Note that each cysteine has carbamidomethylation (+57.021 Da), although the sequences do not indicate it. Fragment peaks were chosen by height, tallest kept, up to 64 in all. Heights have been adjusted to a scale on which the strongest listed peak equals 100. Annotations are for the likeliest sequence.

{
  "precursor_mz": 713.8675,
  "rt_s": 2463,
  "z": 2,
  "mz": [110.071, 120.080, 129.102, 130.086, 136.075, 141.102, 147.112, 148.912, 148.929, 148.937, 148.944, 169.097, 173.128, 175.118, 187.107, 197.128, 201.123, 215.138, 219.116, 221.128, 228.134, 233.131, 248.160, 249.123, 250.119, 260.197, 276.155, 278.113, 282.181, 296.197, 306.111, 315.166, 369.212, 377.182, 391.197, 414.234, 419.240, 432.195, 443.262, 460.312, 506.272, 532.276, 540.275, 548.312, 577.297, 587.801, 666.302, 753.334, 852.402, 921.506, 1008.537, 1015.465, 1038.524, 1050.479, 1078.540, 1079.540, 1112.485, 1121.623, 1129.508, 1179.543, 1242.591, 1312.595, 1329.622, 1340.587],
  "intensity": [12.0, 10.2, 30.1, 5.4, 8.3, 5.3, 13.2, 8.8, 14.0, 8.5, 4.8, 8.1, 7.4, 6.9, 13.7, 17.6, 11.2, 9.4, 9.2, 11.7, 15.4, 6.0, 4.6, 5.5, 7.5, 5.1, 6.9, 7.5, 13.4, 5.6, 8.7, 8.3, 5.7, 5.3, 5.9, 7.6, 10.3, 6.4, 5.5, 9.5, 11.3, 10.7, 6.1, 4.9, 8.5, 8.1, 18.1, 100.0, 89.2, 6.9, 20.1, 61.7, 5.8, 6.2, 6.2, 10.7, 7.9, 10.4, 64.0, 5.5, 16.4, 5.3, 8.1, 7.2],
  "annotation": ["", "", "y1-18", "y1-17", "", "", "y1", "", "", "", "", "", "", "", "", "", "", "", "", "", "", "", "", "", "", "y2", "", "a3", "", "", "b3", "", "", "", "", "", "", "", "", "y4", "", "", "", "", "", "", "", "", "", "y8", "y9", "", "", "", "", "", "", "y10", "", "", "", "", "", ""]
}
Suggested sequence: SAM(+15.99)LSNM(+31.99)AISLIK
Match confidence: 0.40
Could also be: nothing close
Measured neutral mass: 1425.720 Da

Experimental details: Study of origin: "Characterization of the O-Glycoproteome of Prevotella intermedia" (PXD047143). Source species: Prevotella intermedia ATCC 25611 = DSM 20706. Sample details: strain: ATCC 25611. Proteins were subjected to digestion with trypsin. Acquisition was done on Orbitrap Fusion Lumos.